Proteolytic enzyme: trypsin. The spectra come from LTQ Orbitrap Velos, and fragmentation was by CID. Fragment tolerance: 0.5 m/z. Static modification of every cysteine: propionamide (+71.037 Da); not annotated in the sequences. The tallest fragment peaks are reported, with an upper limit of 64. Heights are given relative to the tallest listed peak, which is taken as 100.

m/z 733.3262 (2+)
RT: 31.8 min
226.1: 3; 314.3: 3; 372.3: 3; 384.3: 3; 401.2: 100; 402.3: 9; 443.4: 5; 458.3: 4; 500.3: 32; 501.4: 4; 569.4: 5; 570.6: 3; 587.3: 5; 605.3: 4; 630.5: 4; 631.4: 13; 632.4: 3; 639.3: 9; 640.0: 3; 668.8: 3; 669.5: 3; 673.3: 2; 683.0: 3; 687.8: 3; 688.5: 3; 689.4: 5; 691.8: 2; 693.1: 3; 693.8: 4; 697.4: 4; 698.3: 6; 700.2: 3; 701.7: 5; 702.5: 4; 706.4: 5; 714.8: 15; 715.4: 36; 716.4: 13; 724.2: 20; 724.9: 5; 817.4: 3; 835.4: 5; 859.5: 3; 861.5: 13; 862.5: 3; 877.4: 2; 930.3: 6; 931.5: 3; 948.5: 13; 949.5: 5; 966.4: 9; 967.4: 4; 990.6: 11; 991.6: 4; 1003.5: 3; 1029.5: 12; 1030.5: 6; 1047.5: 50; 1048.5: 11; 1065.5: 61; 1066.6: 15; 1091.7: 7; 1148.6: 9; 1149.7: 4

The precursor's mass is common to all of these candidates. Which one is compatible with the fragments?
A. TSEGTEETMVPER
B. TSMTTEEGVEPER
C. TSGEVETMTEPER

A, which is TSEGTEETMVPER. A count of matched b and y ions gives 13 for A, 4 for B and 7 for C.

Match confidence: 99%
Peak labels: y3+ (401.2); b10+ (1065.5); b10-H2O+ (1047.5); y6-NH3+ (715.4); y4+ (500.3); parent-H2O++ (724.2); b10+ isotope (1066.6); b9-H2O+ (948.5); y5+ (631.4); y7+ (861.5); b10-H2O+ isotope (1048.5); y8+ (990.6); y3+ isotope (402.3); y10+ (1148.6); b9+ (966.4); y11++ (639.3); b8+ (835.4); b6-H2O+ (587.3); b9-H2O+ isotope (949.5); b9+ isotope (967.4); y4+ isotope (501.4); b6+ (605.3); y10+ isotope (1149.7); b5-H2O+ (458.3); y8+ isotope (991.6); b8-H2O+ (817.4); y7+ isotope (862.5); y5+ isotope (632.4); y3-NH3+ (384.3); y12++ (683.0)